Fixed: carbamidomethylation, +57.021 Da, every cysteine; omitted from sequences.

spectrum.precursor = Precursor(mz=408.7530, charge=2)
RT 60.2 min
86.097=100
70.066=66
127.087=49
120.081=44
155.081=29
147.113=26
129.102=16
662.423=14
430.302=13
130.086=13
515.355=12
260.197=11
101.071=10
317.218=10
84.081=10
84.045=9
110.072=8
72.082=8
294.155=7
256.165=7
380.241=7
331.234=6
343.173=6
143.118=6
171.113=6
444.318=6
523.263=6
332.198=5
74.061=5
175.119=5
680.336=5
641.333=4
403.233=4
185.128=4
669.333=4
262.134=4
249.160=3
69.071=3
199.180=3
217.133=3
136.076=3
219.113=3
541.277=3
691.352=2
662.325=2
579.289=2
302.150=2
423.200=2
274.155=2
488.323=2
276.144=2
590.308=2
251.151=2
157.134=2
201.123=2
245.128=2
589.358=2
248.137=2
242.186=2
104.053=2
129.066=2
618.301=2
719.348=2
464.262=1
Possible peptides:
#1 GPFALALK (confidence 99%)
Chemical formula: C40H65N9O9
Monoisotopic mass: 815.4905 Da
Explained intensity: 73%
Cleavages seen: 7 of 7
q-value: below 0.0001
Species: Myxococcus xanthus
Observed mass: 815.491 Da
Order taken from the database: none
Fragment assignments: {"y1": 147.11, "y2": 260.20, "y3": 331.23, "y4": 444.32, "y5": 515.36, "y6": 662.42, "y7(2+)": 380.24, "b2": 155.08, "b3": 302.15, "y1-H2O": 129.10, "y1-NH3": 130.09, "y2-H2O": 242.19, "a2": 127.09, "a3": 274.16, "int. AL-CO": 157.13, "int. AL": 185.13, "int. PF-CO": 217.13, "int. FA": 219.11, "int. PF": 245.13, "int. ALA": 256.17, "int. FAL": 332.20, "int. FALA": 403.23, "immonium P": 70.07, "immonium K-NH3": 84.08, "immonium L/I": 86.10, "immonium F": 120.08}
Another precursor seems to contribute: GVHLGDTILGIK (3+, m/z 408.24): b3 294.16, y3 317.22, y4 430.30, b5 464.26, b6 579.29, b7 680.34

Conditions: Source species: Myxococcus xanthus DK 1622. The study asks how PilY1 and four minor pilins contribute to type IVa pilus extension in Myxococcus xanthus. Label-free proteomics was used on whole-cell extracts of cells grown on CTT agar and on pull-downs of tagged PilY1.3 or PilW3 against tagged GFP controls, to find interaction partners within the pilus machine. The sample: strain: DK1622 derivative. Enzyme used for proteolysis: trypsin. For these measurements the instrument was Q Exactive.